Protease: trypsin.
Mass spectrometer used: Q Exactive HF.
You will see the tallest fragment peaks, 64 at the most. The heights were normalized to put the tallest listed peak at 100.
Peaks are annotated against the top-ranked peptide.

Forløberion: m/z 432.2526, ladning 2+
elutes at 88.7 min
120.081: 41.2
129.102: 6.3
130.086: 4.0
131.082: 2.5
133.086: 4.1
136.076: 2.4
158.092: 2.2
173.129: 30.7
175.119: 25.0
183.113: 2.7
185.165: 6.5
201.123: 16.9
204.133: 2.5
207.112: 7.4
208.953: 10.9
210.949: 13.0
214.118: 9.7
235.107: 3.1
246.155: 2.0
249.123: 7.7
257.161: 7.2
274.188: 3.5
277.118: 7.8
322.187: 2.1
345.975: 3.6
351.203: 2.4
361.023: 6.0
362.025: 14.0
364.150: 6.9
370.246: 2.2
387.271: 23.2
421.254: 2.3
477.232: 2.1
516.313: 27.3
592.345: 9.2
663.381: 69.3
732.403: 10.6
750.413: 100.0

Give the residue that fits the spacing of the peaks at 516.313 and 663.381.
The observed gap, 147.068, agrees with the residue mass of phenylalanine (F), 147.068.

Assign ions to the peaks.
y6 at 750.413; y5 at 663.381; immonium F at 120.081; a2 at 173.129; y4 at 516.313; y1 at 175.119; y3 at 387.271; b2 at 201.123; y6-H2O at 732.403; int FE at 277.118; int FE-CO at 249.123; int SF-CO at 207.112; y2-NH3 at 257.161; int SFE at 364.150; y2 at 274.188; int SF at 235.107; b2-H2O at 183.113; y3-NH3 at 370.246; y1-NH3 at 158.092; b4 at 477.232

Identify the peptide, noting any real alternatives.
ISFELVR
Confidence: high, 99%